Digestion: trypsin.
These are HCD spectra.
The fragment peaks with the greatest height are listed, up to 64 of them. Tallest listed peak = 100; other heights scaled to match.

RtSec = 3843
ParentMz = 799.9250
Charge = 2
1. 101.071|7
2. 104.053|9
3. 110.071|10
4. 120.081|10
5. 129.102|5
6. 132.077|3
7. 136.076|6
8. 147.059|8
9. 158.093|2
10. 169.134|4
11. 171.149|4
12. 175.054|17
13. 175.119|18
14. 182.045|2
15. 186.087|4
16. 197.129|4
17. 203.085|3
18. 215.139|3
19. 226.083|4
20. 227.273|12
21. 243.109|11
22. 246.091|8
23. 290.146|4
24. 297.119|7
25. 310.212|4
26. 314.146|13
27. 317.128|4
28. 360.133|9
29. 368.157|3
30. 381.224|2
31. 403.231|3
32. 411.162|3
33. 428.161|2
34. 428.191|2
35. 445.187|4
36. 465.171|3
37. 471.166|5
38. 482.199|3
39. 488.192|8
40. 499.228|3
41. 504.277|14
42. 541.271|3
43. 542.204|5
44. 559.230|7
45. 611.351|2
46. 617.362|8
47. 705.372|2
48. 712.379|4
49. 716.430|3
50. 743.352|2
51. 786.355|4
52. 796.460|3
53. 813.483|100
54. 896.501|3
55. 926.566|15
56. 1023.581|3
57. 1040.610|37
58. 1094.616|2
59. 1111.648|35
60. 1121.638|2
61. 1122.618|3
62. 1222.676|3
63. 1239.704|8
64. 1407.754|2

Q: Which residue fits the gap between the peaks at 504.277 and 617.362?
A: Spacing 113.085 -> leucine or isoleucine (L/I), residue mass 113.084.

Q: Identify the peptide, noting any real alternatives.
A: [Carbamyl]-MANQANIPVITLDR
Assignment confidence: 90%
Also possible: nothing close

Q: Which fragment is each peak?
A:
Q immonium 101.071
M immonium 104.053
a1 147.059
y1-NH3 158.093
int. PV-CO 169.134
b1 175.054
y1 175.119
int. AN 186.087
int. PV 197.129
int. IT 215.139
int. NQ 243.109
b2 246.091
y2 290.146
int. IPV 310.212
int. ANQ 314.146
b3 360.133
y3 403.231
int. NQAN 428.191
b4-NH3 471.166
b4 488.192
y4 504.277
b5-NH3 542.204
b5 559.230
y11-H2O++ 611.351
y5 617.362
y6 716.430
b7 786.355
y7-NH3 796.460
y7 813.483
y8 926.566
y9-NH3 1023.581
y9 1040.610
y10-NH3 1094.616
y10 1111.648
y11-NH3 1222.676
y11 1239.704
y13-NH3 1407.754